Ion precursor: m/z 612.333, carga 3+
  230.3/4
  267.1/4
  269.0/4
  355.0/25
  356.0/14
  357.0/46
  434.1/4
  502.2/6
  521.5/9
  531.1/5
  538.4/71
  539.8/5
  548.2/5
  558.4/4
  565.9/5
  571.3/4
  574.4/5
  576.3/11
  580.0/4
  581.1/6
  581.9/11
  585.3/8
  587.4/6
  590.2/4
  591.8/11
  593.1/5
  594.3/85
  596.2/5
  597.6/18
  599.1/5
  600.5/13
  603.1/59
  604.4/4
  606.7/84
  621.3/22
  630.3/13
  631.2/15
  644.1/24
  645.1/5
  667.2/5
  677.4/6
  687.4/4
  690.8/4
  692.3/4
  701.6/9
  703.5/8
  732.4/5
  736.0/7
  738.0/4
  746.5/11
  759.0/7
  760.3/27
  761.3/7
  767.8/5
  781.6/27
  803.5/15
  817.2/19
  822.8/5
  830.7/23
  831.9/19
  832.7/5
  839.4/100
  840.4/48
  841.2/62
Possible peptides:
- [+229.1629]-NGTEEGLK[+229.1629]NC[+57.0215]VR (99%)
Mods: a TMT 6/10/11-plex tag on the N-terminus, a TMT 6/10/11-plex tag on K8 and carbamidomethylation on C10 | Chemical formula: C70[13C]8H133N21[15N]2O25S | Monoisotopic mass: 1833.9773 Da | Bond coverage: 9 of 11 | Organism: Saccharomyces cerevisiae | Order not fixed by the main ion series: G2-T3, L7-K8
Assigned peaks: 434.1 is y3, 502.2 is b3, 538.4 is y7(2+), 548.2 is y4, 603.1 is y8(2+), 606.7 is parent-18(3+), 631.2 is b4, 644.1 is b8(2+), 701.6 is b9(2+), 746.5 is y11(2+), 760.3 is b5, 761.3 is b5 isotope, 781.6 is b10(2+), 817.2 is b6, 830.7 is b11(2+)

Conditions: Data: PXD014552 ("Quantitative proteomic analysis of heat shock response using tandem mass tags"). Sample source (organism): Saccharomyces cerevisiae. Reduction (TCEP), alkylation (iodoacetamide), chloroform-methanol cleanup, trypsin digestion, Sep-Pak desalting, TMT 2-plex labelling, basic-pH C18 fractionation into super-fractions, nano-LC C18 on Orbitrap Fusion/Lumos with CID MS2 ion trap and SPS-HCD MS3 (multinotch). Experimental condition: run type: fraction series; method: TMT 2-plex, multinotch SPS-MS3, Orbitrap Fusion; fraction: super-fraction 10. Low-resolution MS/MS; allow 0.5 m/z on fragment masses.